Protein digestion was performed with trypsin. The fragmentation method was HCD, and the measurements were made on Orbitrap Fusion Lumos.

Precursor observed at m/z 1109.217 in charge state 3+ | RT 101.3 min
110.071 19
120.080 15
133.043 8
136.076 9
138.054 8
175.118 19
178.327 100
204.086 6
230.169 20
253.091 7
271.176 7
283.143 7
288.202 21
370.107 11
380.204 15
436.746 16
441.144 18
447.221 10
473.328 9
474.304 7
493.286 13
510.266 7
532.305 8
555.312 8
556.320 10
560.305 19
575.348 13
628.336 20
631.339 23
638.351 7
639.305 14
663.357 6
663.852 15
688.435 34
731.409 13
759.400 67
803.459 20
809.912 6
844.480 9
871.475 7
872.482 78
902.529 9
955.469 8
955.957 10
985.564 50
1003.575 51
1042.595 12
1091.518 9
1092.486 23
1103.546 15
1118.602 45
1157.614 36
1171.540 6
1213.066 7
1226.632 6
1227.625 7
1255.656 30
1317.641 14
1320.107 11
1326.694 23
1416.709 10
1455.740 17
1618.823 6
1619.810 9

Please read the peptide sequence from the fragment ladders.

For the precursor at m/z 1109.217 in charge state 3+, the neutral mass is 3324.629 Da.

In the y series, reading runs from the C-terminus and begins at water plus a proton (19.018):
y1 175.118: +156.100 = R
y2 288.202: +113.084 = L/I
y4 474.304: +186.102 = a gap that fits S + V (order open)
y5 575.348: +101.044 = T
y6 688.435: +113.087 = L/I
y7 803.459: +115.024 = D
y8 902.529: +99.070 = V
y9 1003.575: +101.046 = T
y10 1118.602: +115.027 = D
y11 1255.656: +137.054 = H
y12 1326.694: +71.038 = A
y13 1455.740: +129.046 = E
Taking the last y ion from MH+ leaves 1869.90 = residues not identified by this step

b ladder as read from the N-terminus, with a proton (1.007) as the base:
b2 447.221: +446.214 = a gap that fits C(+57.02) + G, after taking off the terminal +229.16 (order open)
b3 560.305: +113.084 = L/I
b4 631.339: +71.034 = A
b ion 759.400: +128.061 = a gap that fits Q, or A + G (order open)
b ion 872.482: +113.082 = L/I
b ion 985.564: +113.082 = L/I
b ion 1042.595: +57.031 = G
b ion 1157.614: +115.019 = D
b ion 1317.641: +160.027 = C(+57.02)
b ion 1416.709: +99.068 = V

b 1416.709 plus y 1455.740 differs from the neutral mass plus two protons by 454.19 = residues not identified by this step

Putting the steps together: <gap 446.214>LA<gap 128.061>LLGDC[Carbamidomethyl]V<gap 454.19>EAHDTVDLT<gap 186.102>LR. This is not a full sequence. Read L as L or I.

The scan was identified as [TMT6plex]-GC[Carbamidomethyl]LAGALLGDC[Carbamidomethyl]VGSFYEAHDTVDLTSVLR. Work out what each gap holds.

- [TMT6plex]-GC[Carbamidomethyl]: calculated 446.215, observed 446.214
- GA: calculated 128.059, observed 128.061
- GSFY: calculated 454.185, observed 454.19
- SV: calculated 186.100, observed 186.102
Whole peptide: calculated 3324.632 Da, measured 3324.629.

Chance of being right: 99%
Identified fragments: 110.071 (imm(H)); 120.080 (imm(F)); 133.043 (imm(C(cam))); 136.076 (imm(Y)); 175.118 (y(1)); 230.169 (intact tag); 253.091 (internal HD); 271.176 (y(2)-NH3); 288.202 (y(2)); 447.221 (b(2)); 474.304 (y(4)); 493.286 (y(9)-H2O 2+); 532.305 (a(3)); 560.305 (b(3)); 575.348 (y(5)); 628.336 (y(11) 2+); 631.339 (b(4)); 663.852 (y(12) 2+); 688.435 (y(6)); 731.409 (a(6)); 759.400 (b(6)); 803.459 (y(7)); 809.912 (y(14) 2+); 872.482 (b(7)); 902.529 (y(8)); 955.469 (y(17) 2+); 985.564 (b(8)); 1003.575 (y(9)); 1042.595 (b(9)); 1103.546 (parent-NH3 3+); 1118.602 (y(10)); 1157.614 (b(10)); 1255.656 (y(11)); 1317.641 (b(11)); 1326.694 (y(12)); 1416.709 (b(12)); 1455.740 (y(13))